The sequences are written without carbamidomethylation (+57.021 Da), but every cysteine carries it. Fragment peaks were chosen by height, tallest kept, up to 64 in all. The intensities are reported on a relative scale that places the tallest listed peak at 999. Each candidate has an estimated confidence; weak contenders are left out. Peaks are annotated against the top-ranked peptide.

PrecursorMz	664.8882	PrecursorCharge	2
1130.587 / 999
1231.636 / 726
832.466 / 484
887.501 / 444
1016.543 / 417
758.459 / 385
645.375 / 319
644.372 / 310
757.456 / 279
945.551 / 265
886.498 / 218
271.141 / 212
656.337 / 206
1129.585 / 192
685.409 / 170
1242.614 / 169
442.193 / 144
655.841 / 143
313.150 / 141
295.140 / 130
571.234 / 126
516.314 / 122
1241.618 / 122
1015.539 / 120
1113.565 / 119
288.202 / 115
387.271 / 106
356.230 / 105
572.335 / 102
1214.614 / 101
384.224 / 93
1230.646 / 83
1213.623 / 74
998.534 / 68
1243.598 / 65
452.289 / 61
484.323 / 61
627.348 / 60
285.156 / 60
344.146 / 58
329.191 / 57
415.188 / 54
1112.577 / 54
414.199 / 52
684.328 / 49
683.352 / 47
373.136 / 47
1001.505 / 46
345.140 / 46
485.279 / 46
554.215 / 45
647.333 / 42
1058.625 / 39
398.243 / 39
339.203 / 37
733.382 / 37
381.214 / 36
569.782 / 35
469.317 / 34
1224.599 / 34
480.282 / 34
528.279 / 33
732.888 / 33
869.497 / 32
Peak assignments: [(329.191, "y(3)"), (485.279, "y(5)"), (685.409, "y(7)"), (832.466, "y(8)"), (945.551, "y(9)"), (1058.625, "y(10)"), (271.141, "b(3)"), (384.224, "b(4)"), (644.372, "b(6)"), (757.456, "b(7)"), (480.282, "b(5)-NH3"), (627.348, "b(6)-NH3"), (356.230, "a(4)"), (285.156, "int. GNL")]
Leading candidate: VGNLLFLSGVGPR, probability 0.99
Mods: none | Formula: C61H101N17O16 | Precursor mass error: +0.5 ppm | Matched intensity: 24% | Bond coverage: 7 of 12 | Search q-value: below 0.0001 | Measured neutral mass: 1327.762 Da | Residues the ladder does not order: V1-N3, G9-V10, G11-R13

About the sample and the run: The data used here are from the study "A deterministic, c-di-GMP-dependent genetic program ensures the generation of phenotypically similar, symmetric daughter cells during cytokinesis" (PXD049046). Sample source (organism): Myxococcus xanthus. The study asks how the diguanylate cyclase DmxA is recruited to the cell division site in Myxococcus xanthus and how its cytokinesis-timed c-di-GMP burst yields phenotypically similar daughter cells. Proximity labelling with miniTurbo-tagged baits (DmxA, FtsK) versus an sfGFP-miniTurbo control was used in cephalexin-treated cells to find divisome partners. Conditions of this sample: material: cells; treatment: biotin 100 µM and cephalexin 35 µg/ml; time: 4 h; medium: 1% CTT liquid medium; extract: streptavidin enrichment of biotinylated proteins, on-bead tryptic digest. The protease here was trypsin. For these measurements the instrument was Orbitrap Exploris 480 and fragmentation was done by HCD.